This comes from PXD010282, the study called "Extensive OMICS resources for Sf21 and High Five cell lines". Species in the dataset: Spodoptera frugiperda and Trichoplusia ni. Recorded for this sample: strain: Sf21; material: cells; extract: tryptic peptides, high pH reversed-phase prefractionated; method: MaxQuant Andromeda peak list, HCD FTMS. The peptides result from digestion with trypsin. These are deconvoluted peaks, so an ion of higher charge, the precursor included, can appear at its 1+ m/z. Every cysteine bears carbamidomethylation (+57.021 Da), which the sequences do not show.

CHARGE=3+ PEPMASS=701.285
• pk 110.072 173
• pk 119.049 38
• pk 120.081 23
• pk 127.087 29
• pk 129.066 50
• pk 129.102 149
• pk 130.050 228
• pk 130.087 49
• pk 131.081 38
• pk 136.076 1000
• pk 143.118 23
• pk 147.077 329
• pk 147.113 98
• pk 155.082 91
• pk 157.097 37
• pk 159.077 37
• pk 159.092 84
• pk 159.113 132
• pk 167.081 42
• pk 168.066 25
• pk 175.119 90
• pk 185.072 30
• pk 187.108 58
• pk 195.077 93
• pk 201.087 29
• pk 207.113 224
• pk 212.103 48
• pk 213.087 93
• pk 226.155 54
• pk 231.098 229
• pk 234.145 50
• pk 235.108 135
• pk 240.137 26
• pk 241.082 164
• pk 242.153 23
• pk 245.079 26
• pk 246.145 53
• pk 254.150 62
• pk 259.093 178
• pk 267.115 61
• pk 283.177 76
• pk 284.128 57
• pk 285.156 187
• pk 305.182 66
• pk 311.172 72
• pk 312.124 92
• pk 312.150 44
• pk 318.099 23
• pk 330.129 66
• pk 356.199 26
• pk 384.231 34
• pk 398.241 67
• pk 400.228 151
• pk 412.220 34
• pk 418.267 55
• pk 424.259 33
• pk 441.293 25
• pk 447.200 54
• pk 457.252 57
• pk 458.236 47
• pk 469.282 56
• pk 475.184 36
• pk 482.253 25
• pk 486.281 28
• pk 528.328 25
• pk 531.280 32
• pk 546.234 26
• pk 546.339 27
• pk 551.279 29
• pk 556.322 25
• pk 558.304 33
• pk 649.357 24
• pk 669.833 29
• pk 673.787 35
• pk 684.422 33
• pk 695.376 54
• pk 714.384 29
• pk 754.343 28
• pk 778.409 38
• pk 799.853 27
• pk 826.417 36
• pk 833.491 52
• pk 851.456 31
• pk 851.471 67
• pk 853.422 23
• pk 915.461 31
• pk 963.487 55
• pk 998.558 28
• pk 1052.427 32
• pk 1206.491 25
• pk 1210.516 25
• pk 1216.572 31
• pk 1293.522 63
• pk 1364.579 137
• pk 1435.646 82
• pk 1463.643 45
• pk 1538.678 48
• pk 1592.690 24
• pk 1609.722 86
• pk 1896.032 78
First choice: EEAYASDDEEHMHTGPGVQ - confident
Mods: none; Chemical formula: C86H124N24O36S; Theoretical neutral mass: 2100.8331 Da; Bond coverage: 12 of 18; Protein: DnaJ homolog subfamily A member 2 (SFRICE015690.2, A0A2H1W8L9); Protein's organism: Spodoptera frugiperda; Observed mass: 2100.833 Da; Specificity: one end was not made by the enzyme; Stretches of unproven order: S6-E10, P16-G17
Assignments: 147.077 y1 | 246.145 y2 | 400.228 y4 | 457.252 y5 | 558.304 y6 | 695.376 y7 | 826.417 y8 | 963.487 y9 | 482.253 y9++ | 1538.678 y14 | 1609.722 y15 | 259.093 b2 | 330.129 b3 | 129.066 y1-H2O | 130.050 y1-NH3 | 1592.690 y15-NH3 | 241.082 b2-H2O | 312.124 b3-H2O | 475.184 b4-H2O | 546.234 b5-H2O | 231.098 a2 | 212.103 GPG internal | 318.099 SDD internal | 110.072 imm. H | 136.076 imm. Y